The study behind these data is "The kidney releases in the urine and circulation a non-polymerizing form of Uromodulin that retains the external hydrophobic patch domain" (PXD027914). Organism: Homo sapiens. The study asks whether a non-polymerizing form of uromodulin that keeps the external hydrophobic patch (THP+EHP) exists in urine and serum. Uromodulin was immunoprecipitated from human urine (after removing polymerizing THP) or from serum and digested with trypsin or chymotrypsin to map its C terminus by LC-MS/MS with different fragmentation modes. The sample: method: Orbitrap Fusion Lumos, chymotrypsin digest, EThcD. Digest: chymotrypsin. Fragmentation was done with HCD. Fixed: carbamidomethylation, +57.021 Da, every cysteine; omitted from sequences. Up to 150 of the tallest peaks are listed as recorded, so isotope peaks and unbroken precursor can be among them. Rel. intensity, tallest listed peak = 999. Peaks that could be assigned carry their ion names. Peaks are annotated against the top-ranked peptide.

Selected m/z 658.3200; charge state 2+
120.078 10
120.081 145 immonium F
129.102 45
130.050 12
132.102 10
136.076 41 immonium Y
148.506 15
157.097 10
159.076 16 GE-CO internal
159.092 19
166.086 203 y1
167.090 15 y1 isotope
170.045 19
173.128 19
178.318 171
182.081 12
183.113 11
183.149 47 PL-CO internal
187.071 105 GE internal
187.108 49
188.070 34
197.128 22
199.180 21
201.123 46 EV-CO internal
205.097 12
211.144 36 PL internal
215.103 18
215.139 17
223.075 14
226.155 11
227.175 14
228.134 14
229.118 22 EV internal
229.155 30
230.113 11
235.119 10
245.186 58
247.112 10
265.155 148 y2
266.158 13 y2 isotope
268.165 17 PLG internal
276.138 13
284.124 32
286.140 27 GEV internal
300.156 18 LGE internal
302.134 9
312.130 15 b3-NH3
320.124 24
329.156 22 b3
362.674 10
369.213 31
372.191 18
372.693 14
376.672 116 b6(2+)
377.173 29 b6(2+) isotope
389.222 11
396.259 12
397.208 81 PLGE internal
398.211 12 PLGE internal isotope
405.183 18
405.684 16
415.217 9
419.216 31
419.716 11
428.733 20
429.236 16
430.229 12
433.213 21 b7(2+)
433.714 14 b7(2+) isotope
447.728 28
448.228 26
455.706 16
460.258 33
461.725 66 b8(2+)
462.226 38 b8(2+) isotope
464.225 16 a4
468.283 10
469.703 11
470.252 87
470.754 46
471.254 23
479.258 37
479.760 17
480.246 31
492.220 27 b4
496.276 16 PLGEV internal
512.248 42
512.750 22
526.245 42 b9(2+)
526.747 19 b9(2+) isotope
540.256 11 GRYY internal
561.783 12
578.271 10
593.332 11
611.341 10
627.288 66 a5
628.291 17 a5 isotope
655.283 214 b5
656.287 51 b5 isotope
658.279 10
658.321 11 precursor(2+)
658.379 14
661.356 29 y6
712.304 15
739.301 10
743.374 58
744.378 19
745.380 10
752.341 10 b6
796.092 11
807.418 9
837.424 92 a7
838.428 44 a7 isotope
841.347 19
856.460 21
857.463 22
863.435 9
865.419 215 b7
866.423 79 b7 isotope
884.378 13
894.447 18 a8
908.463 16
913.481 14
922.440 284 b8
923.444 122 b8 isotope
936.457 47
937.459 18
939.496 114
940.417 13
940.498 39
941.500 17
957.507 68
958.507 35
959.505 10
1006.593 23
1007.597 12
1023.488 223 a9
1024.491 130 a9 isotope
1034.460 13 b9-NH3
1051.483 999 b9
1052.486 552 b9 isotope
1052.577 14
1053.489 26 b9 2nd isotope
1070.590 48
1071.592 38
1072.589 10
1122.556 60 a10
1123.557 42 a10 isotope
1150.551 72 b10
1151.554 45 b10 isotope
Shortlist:
  DGRYYPLGEVF (prob. 99%)
Monoisotopic mass: 1314.6245 Da
Cleavages seen: 8 of 10
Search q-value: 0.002
Protein: IgGFc-binding protein (FCGBP, Q9Y6R7)
Protein positions: 4797-4807
Organism: Homo sapiens
Neutral mass: 1314.625 Da
Termini: one end was not made by the enzyme
Stretches of unproven order: D1-R3